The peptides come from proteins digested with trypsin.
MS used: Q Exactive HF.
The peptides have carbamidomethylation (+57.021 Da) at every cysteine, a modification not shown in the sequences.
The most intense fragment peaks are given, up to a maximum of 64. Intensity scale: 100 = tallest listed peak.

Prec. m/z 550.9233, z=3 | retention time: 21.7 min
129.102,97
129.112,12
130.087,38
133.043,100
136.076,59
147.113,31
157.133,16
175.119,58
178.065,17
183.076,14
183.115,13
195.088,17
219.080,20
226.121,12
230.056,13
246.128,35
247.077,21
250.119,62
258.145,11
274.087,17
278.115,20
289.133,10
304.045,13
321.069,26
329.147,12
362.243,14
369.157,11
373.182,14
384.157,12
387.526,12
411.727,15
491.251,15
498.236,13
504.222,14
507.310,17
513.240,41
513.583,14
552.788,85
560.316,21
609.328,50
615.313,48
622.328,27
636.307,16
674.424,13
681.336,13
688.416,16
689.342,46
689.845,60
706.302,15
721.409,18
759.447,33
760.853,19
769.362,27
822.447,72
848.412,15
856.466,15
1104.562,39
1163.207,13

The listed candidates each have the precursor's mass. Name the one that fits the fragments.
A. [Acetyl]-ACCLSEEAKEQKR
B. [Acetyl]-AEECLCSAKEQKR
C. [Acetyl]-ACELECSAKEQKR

A = [Acetyl]-ACCLSEEAKEQKR.

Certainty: 99%
Matched peaks:
129.112 → immonium R
133.043 → immonium C(cam)
175.119 → y1
274.087 → b2
513.240 → y12^3+
552.788 → y9^2+
560.316 → y4
609.328 → y10^2+
688.416 → y5
689.342 → y11^2+
689.845 → y11^2+ isotope
759.447 → y6
760.853 → y12-17^2+
769.362 → y12^2+
1104.562 → y9